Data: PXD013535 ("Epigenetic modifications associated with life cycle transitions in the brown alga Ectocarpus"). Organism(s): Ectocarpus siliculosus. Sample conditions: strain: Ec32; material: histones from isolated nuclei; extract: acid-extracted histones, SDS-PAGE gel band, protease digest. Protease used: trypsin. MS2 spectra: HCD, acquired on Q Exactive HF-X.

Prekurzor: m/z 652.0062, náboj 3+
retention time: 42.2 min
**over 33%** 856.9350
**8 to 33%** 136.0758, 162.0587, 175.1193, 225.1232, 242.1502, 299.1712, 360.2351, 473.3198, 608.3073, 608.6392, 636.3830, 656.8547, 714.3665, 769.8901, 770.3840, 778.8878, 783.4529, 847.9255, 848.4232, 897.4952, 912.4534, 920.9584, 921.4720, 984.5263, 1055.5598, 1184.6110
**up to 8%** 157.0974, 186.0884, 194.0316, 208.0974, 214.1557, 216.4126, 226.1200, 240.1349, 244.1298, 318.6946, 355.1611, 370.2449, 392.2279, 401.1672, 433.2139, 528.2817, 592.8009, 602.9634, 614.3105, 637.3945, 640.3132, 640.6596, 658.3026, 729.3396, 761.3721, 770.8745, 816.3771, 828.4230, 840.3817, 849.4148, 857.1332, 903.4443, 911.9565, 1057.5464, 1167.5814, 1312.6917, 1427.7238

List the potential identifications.
IQGVEDKEASNFYLGKR - 99%

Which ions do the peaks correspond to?
m/z 136.08: imm(Y)
m/z 157.10: GV internal
m/z 175.12: y1
m/z 186.09: QG internal
m/z 214.16: a2
m/z 225.12: b2-NH3
m/z 242.15: b2
m/z 244.13: DK internal
m/z 299.17: b3
m/z 318.69: y5²⁺
m/z 360.24: y3
m/z 392.23: y6²⁺
m/z 401.17: GVED internal
m/z 473.32: y4
m/z 528.28: y9²⁺
m/z 592.80: y10²⁺
m/z 614.31: y16³⁺
m/z 636.38: y5
m/z 656.85: y11²⁺
m/z 714.37: y12²⁺
m/z 769.89: y13-H2O²⁺
m/z 770.38: y13-NH3²⁺
m/z 778.89: y13²⁺
m/z 783.45: y6
m/z 828.42: y14²⁺
m/z 847.93: y15-H2O²⁺
m/z 848.42: y15-NH3²⁺
m/z 856.94: y15²⁺
m/z 897.50: y7
m/z 911.96: y16-H2O²⁺
m/z 912.45: y16-NH3²⁺
m/z 920.96: y16²⁺
m/z 984.53: y8
m/z 1055.56: y9
m/z 1167.58: y10-NH3
m/z 1184.61: y10
m/z 1312.69: y11
m/z 1427.72: y12